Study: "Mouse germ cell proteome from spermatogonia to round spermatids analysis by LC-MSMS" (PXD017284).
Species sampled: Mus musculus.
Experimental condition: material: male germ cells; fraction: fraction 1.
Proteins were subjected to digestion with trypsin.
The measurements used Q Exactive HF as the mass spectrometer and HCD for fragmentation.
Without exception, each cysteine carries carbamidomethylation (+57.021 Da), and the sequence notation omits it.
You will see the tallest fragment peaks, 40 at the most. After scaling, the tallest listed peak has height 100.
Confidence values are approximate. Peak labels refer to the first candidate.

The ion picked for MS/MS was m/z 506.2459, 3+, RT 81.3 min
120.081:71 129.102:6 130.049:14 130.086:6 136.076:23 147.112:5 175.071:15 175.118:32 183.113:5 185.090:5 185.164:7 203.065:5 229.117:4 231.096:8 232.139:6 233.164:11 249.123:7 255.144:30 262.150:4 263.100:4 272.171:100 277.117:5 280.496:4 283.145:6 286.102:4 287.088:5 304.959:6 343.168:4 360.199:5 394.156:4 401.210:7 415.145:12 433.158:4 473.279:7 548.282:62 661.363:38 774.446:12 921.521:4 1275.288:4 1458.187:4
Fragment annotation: 175.12 [y1 +R], 272.17 [y2 +P], 401.21 [y3 +E], 548.28 [y4 +F], 661.36 [y5 +I], 774.45 [y6 +I], 921.52 [y7 +F], 203.07 [b2 +DS], 433.16 [b4 +TE], 255.14 [y2-NH3], 286.10 [b3-H2O], 415.15 [b4-H2O], 175.07 [a2], 231.10 [TE internal], 249.12 [FE-CO internal], 277.12 [FE internal], 120.08 [imm F], 136.08 [imm Y]
Peptide matches: {"DSTEYFIIFEPR": "very strong"}
PTMs: none; Formula: C71H101N15O22; Calculated monoisotopic mass: 1515.7246 Da; Error: -5.7 ppm; Matched intensity: 78%; Cleavages seen: 9 of 11; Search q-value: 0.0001; Organism: Mus musculus